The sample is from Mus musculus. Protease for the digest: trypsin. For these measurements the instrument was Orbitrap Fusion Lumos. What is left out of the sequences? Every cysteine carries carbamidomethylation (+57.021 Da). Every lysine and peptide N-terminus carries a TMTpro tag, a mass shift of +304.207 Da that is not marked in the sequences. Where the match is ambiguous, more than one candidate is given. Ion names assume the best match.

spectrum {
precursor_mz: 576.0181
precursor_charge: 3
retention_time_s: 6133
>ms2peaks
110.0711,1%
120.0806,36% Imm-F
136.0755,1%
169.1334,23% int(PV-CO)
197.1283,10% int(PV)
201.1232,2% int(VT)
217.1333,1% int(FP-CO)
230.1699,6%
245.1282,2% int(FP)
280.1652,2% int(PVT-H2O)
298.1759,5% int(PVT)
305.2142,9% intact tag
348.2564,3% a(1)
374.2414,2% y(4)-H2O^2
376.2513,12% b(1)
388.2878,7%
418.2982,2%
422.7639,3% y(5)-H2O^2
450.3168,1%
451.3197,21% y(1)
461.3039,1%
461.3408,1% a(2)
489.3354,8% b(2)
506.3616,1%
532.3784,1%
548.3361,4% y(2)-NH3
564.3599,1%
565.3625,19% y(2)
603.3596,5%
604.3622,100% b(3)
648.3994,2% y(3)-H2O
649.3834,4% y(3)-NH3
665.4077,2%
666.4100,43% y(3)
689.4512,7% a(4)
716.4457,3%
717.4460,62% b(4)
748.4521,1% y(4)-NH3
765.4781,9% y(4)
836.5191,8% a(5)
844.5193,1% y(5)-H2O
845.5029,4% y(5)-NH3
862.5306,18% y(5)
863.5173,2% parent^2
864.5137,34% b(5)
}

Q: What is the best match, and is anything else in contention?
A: AIDIFPVTNK
Match probability: 99%